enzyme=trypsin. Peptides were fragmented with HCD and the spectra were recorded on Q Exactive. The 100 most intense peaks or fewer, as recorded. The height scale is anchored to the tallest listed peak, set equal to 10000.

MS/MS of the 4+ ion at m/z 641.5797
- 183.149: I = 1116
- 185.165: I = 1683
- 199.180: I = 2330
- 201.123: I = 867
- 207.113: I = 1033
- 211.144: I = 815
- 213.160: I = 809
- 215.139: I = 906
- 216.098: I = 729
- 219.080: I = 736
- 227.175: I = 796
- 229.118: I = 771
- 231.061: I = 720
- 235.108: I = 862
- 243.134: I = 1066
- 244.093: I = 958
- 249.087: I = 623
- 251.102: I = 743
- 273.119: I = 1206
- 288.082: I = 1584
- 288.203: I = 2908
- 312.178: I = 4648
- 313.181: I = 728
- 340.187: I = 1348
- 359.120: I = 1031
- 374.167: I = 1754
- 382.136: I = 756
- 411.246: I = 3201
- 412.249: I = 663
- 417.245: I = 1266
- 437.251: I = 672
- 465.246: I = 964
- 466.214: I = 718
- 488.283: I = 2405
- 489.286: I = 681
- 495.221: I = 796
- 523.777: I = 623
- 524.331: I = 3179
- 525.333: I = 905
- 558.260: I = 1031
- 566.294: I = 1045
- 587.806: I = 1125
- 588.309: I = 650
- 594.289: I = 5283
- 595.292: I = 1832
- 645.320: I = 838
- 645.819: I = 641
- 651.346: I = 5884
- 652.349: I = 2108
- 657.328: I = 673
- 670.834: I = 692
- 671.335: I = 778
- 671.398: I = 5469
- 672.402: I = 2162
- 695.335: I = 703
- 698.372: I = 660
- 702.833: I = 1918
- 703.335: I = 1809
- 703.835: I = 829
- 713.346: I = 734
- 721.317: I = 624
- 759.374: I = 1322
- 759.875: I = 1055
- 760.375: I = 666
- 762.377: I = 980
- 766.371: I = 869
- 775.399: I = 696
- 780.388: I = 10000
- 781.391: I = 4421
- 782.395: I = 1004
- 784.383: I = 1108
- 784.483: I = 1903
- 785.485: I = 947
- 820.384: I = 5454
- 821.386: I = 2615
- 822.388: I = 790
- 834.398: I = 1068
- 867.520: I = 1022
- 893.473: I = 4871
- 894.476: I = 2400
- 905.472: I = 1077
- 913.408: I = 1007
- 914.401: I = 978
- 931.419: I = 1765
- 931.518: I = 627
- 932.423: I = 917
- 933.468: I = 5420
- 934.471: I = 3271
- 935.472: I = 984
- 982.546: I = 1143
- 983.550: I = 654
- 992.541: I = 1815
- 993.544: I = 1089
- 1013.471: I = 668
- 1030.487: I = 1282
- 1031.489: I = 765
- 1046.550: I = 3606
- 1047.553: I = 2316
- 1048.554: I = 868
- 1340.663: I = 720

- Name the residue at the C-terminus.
  Arginine, i.e. R.

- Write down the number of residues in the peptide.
  22 residues in total.

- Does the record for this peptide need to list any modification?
  Yes. Present: oxidation on M16.

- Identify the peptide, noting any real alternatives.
  * VLDHEPEILIDDGADM[Oxidation]IFLVHR [99%]

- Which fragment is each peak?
    671.398 y5
  820.384 b7
  933.468 b8
  594.289 b5
  312.178 y2
  1046.550 b9
  934.471 b8 iso1
  411.246 y3
  524.331 y4
  821.386 b7 iso1
  1047.553 b9 iso1
  672.402 y5 iso1
  702.833 y12++
  784.483 y6
  595.292 b5 iso1
  703.335 y12++ iso1
  185.165 a2
  288.082 internal DDG
  340.187 internal PEI
  759.374 b14++
  982.546 y8-CH4SO
  587.806 y10++
  784.383 y20+++
  905.472 a8
  759.875 b14++ iso1
  566.294 a5
  359.120 internal DDGA
  867.520 y7-CH4SO
  935.472 b8 iso2
  465.246 b4
  244.093 internal DGA
  785.485 y6 iso1
  525.333 y4 iso1
  1048.554 b9 iso2
  645.320 y11++
  703.835 y12++ iso2
  213.160 b2
  495.221 internal LDHE
  822.388 b7 iso2
  671.335 y12-CH4SO++ iso1
  382.136 internal DHE
  313.181 y2 iso1
  1340.663 y12-CH4SO
  670.834 y12-CH4SO++
  437.251 a4
  760.375 b14++ iso2
  412.249 y3 iso1
  983.550 y8-CH4SO iso1
  588.309 y10++ iso1
  645.819 y11++ iso1
  931.518 y7
  523.777 b9++

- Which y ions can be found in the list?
  y2, y3, y4, y5, y6, y7, y10, y11, y12 and y20.

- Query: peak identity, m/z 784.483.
  Peak m/z 784.483 -> y6: the last 6 residues (IFLVHR), charge 1+.

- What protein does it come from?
  S-inosyl-L-homocysteine hydrolase (MTH_1636, O27673, Methanothermobacter thermautotrophicus), residues 113 to 134.

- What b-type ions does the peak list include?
  b2, b4, b5, b7, b8, b9 and b14.